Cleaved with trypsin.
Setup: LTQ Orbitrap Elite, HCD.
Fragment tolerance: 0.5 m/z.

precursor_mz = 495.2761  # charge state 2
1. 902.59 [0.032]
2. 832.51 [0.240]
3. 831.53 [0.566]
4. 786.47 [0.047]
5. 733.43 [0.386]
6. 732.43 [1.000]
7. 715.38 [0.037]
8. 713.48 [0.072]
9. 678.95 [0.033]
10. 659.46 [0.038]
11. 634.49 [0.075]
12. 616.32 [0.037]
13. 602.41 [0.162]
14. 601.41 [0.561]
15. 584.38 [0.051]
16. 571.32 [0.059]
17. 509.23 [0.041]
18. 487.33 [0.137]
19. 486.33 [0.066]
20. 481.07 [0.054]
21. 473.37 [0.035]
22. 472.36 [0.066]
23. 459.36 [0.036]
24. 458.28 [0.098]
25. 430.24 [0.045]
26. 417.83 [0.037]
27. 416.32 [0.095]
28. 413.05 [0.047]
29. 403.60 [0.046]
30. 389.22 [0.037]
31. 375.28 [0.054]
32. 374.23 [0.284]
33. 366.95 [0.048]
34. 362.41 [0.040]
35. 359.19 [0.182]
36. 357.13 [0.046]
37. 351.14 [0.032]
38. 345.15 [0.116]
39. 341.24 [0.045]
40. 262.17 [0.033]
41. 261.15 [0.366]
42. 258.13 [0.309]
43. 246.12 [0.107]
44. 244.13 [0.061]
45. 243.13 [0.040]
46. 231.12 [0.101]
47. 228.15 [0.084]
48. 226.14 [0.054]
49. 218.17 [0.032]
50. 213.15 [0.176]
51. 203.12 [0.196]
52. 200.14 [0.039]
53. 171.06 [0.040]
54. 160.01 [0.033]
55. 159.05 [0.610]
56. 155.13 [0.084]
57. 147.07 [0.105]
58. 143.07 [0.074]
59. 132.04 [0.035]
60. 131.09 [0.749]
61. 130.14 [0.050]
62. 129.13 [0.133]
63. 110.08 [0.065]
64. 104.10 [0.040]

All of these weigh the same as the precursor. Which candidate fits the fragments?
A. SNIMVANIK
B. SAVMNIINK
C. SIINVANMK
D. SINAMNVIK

SAVMNIINK, listed as B.

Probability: 99%
Peak assignments: y1 = 147.07; y2 = 261.15; y3 = 374.23; y4 = 487.33; y5 = 601.41; y6 = 732.43; y7 = 831.53; y7^2 = 416.32; y8 = 902.59; b2 = 159.05; b3 = 258.13; b4 = 389.22; b6 = 616.32; y1-H2O = 129.13; y2-H2O = 243.13; y3-NH3 = 357.13; y5-NH3 = 584.38; y6-NH3 = 715.38; a2 = 131.09; imm M = 104.10; y3 13C = 375.28; y5 13C = 602.41; y6 13C = 733.43; y7 13C = 832.51